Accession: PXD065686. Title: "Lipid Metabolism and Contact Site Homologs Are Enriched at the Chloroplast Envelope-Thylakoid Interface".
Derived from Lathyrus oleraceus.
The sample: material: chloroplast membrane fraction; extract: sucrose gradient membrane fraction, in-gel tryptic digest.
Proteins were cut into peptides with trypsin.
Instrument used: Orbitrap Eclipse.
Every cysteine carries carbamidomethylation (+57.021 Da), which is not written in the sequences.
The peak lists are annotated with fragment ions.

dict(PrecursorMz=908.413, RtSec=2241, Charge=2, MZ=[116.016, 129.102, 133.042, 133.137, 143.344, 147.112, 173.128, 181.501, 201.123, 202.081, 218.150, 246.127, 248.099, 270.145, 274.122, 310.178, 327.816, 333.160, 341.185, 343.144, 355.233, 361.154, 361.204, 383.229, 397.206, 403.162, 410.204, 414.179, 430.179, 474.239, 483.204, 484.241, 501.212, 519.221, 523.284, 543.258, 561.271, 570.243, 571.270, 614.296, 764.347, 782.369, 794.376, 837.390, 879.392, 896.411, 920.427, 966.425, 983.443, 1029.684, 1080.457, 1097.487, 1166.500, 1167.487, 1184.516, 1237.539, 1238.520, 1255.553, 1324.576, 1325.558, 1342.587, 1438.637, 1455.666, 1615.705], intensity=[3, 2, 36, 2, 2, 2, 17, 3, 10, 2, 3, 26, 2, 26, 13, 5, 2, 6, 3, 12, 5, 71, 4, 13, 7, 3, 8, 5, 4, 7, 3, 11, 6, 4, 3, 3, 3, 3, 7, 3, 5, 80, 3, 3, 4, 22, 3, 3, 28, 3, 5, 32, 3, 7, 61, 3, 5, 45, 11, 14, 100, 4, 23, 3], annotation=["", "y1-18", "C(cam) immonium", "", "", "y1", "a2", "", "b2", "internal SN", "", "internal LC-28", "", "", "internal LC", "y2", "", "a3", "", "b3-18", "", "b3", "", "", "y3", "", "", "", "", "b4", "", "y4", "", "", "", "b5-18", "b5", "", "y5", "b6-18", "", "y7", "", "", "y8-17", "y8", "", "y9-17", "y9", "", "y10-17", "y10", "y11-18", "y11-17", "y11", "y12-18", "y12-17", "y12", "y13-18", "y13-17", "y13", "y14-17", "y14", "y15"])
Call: SLCISASNSNPNSSSYK
Chance of being right: 0.99
PTMs: only the fixed ones
Elemental formula: C73H118N22O30S
Species: Pisum sativum
Observed mass: 1814.811 Da